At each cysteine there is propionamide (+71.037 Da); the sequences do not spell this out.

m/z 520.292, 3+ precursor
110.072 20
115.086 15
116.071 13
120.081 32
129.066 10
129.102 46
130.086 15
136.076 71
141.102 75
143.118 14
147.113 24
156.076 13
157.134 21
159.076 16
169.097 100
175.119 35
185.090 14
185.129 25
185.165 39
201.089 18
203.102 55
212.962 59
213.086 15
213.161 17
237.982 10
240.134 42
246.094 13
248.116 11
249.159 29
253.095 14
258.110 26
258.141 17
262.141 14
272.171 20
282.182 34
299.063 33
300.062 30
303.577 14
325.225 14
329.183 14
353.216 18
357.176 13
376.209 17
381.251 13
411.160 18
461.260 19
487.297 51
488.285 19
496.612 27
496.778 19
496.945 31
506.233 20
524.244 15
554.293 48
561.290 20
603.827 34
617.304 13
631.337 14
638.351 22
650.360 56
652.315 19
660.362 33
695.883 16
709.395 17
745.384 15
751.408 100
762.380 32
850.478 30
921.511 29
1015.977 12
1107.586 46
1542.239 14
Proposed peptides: {"APALVN[Deamidated]AAVTYSKPR": "99%"}
Molecular formula: C70H115N19O21
Bonds covered: 13 of 14
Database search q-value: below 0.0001
Peak annotations:
169.097  b2+
751.408  y6+
141.102  a2+
136.076  imm Y
650.360  y5+
487.297  y4+
554.293  y10++
1107.586  y10+
240.134  b3+
185.165  int. LV-CO
175.119  y1+
603.827  y11++
282.182  int. PAL
660.362  y12++
496.945  y14+++ isotope
850.478  y7+
921.511  y8+
496.612  y14+++
258.110  int. N[Deamidated]AA
185.129  int. AL
638.351  b7+
157.134  int. AL-CO
272.171  y2+
461.260  y8++
496.778  y9++
353.216  b4+
213.161  int. LV
376.209  y6++
709.395  b8+
695.883  y13++
325.225  a4+
381.251  int. PALV
357.176  int. VN[Deamidated]AA

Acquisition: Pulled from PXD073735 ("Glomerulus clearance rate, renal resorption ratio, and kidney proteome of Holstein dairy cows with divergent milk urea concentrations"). In terms of species, the sample is from Bos taurus. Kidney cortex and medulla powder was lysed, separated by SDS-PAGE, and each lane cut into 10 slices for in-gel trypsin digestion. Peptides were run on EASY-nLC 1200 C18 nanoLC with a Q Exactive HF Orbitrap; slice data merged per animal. The sample: strain: German Holstein; material: kidney cortex and medulla; medium: total mixed ration, 15% crude protein. Proteolysis: trypsin. For these measurements the instrument was Q Exactive HF.